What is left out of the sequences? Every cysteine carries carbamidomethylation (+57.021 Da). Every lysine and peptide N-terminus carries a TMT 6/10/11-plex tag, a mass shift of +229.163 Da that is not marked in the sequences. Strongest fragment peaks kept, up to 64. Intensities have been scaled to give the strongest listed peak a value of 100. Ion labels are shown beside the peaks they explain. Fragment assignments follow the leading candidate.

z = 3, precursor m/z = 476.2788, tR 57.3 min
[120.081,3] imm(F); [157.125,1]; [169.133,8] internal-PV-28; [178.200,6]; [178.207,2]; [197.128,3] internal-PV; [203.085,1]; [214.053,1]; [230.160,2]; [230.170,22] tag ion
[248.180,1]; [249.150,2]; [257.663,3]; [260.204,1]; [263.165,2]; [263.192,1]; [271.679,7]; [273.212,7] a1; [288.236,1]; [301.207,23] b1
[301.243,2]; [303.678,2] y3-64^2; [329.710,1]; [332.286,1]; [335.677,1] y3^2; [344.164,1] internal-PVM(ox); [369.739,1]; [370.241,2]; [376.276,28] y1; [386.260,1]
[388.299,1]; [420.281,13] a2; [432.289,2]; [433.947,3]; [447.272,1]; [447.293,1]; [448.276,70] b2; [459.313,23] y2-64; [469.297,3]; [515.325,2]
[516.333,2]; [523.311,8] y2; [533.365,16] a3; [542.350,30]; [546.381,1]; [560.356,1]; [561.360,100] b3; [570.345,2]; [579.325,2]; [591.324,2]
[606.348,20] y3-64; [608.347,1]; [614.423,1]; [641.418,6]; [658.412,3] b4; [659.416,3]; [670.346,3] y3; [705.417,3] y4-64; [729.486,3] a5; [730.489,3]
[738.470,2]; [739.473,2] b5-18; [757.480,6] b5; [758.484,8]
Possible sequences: {"AFLPVM(ox)M(ox)K": 0.99}
Modified residues: oxidation on M6 and oxidation on M7
Elemental formula: C60[13C]8H113N11[15N]2O15S2
Calculated mass: 1425.8130 Da
Precursor mass error: +1.1 ppm
Explained intensity: 75%
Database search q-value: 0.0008
Species: Mus musculus
Order not fixed by the main ion series: none

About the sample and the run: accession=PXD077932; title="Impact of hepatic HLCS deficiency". Organism: Mus musculus. Sample details: run type: fraction series; material: liver; genotype: Hlcs floxed; time: 24 h fasted; tmt mix: eGFP-injected control and iCre-injected Hlcs liver knockout; fraction: 24. Protein digestion was performed with trypsin. Instrument = Orbitrap Fusion Lumos; fragmentation = HCD.